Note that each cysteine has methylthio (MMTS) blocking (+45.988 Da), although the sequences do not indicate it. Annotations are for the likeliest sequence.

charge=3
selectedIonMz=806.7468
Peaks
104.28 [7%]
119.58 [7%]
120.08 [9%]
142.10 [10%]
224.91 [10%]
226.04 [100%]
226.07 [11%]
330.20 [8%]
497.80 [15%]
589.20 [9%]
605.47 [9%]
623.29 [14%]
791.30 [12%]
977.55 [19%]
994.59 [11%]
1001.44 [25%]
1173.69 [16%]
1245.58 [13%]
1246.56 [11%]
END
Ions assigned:
791.30 → y7
1001.44 → y9
1245.58 → y11
623.29 → y11 2+
977.55 → b10
1173.69 → b12
226.07 → y4-NH3 2+
120.08 → imm F
Interpretation: AVVHGILMGVPVPFPIPEPDGCK (confidence 0.60)

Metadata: The sample comes from Homo sapiens. Recorded for this sample: strain: HEK293T; material: whole-cell lysate; extract: none (whole-cell digest); pool: Control-PEROXO and HA-PEROXO cells combined, high pH fractionated. Protease used: trypsin. Instrument = Q Exactive HF-X.